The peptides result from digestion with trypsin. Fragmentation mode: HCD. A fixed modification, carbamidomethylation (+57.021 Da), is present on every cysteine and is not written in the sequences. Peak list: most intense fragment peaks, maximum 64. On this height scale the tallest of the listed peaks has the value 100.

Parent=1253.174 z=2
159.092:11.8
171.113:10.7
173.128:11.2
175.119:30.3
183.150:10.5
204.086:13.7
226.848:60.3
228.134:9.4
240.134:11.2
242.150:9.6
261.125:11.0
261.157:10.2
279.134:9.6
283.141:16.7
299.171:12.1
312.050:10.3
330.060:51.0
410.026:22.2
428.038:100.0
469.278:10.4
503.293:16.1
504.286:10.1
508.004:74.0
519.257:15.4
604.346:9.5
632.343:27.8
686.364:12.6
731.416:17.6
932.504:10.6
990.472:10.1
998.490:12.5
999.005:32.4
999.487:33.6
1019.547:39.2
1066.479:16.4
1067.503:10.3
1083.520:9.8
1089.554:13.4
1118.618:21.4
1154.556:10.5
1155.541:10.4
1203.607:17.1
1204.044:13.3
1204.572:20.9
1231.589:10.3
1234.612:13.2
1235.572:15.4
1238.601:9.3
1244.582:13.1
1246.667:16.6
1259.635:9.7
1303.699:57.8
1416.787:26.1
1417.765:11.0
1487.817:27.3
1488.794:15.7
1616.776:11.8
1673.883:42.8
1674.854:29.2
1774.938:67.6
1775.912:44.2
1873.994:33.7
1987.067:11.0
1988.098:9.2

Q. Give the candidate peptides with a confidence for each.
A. YGVQALVTGEALGQVSSQTLTNLR [almost certain, 99%]

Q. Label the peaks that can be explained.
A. 175.119 y1, 503.293 y4, 932.504 y8, 1019.547 y9, 1118.618 y10, 1246.667 y11, 1303.699 y12, 1416.787 y13, 1487.817 y14, 1673.883 y16, 1774.938 y17, 1873.994 y18, 1987.067 y19, 519.257 b5, 632.343 b6, 731.416 b7, 1089.554 b11, 604.346 a6, 242.150 ALG internal, 299.171 VQA internal